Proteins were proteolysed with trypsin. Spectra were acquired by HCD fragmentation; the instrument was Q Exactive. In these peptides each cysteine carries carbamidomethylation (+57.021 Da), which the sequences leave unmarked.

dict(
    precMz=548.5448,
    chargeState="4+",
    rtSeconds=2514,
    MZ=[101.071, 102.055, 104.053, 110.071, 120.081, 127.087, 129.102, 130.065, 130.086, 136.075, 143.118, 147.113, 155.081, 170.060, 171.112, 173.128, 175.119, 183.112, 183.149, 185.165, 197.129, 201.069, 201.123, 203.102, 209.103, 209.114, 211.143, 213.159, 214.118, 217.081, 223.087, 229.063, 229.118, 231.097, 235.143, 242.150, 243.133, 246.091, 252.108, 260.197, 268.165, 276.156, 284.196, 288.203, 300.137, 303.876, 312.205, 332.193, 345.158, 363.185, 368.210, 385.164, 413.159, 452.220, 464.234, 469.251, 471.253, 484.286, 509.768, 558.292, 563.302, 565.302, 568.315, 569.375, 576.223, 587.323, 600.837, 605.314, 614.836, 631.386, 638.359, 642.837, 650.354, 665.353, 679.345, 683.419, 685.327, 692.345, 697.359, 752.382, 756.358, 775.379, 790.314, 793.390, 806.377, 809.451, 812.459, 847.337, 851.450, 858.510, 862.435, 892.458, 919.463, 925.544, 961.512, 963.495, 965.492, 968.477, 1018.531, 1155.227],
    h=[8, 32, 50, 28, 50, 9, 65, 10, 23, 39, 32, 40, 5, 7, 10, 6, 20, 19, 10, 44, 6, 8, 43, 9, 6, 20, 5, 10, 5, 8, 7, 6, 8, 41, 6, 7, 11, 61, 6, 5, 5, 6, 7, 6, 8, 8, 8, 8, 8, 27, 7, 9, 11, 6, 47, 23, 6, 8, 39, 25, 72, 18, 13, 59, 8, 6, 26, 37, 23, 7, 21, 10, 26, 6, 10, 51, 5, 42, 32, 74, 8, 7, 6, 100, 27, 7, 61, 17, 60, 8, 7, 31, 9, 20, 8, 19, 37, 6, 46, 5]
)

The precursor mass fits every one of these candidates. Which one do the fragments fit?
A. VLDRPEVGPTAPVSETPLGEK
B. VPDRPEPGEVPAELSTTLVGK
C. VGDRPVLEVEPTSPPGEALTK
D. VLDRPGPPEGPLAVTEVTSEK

VLDRPGPPEGPLAVTEVTSEK (D). b and y ions that find a matching peak: 7 for A, 3 for B, 2 for C and 20 for D.

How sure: confident
What each peak is:
- imm E, 102.06
- y1-H2O, 129.10
- y1-NH3, 130.09
- y1, 147.11
- a2, 185.17
- b2, 213.16
- internal GPL, 268.17
- y2, 276.16
- internal LAV, 284.20
- y3, 363.19
- b7++, 368.21
- y4, 464.23
- b4, 484.29
- b10++, 509.77
- b11++, 558.29
- y5, 563.30
- y11++, 587.32
- b12++, 614.84
- b6, 638.36
- b13++, 650.35
- y6, 692.35
- y7-H2O, 775.38
- y7, 793.39
- y8, 892.46
- b9, 961.51
- y9, 963.50
- b10, 1018.53